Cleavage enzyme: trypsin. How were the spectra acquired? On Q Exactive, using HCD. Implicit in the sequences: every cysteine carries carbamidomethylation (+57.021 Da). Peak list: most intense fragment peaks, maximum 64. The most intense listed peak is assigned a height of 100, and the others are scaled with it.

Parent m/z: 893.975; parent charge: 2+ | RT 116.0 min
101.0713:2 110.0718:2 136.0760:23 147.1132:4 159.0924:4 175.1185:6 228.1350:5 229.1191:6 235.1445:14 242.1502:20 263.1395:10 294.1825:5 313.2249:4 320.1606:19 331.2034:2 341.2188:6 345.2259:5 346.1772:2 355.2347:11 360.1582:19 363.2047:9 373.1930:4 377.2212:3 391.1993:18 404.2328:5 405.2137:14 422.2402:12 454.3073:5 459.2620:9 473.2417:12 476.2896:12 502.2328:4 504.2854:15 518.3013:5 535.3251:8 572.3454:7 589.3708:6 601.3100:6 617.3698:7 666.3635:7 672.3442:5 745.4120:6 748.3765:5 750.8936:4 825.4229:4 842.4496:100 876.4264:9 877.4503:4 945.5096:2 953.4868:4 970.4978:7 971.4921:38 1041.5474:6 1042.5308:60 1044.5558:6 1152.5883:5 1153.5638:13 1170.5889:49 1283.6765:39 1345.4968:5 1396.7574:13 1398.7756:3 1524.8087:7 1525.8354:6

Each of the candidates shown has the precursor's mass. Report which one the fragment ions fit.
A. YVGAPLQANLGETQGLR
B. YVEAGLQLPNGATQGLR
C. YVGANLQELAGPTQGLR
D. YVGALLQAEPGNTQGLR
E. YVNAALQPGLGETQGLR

The answer is D.

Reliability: 99%
Matched peaks: 175.1185 -> y(1); 345.2259 -> y(3); 842.4496 -> y(8); 971.4921 -> y(9); 1042.5308 -> y(10); 1170.5889 -> y(11); 1283.6765 -> y(12); 1396.7574 -> y(13); 1524.8087 -> y(15); 263.1395 -> b(2); 320.1606 -> b(3); 391.1993 -> b(4); 504.2854 -> b(5); 617.3698 -> b(6); 945.5096 -> b(9); 825.4229 -> y(8)-NH3; 953.4868 -> y(9)-H2O; 1152.5883 -> y(11)-H2O; 1153.5638 -> y(11)-NH3; 373.1930 -> b(4)-H2O; 235.1445 -> a(2); 363.2047 -> a(4); 476.2896 -> a(5); 589.3708 -> a(6); 228.1350 -> int VGA; 242.1502 -> int LQ; 341.2188 -> int VGAL; 355.2347 -> int LLQ; 101.0713 -> Imm-Q; 136.0760 -> Imm-Y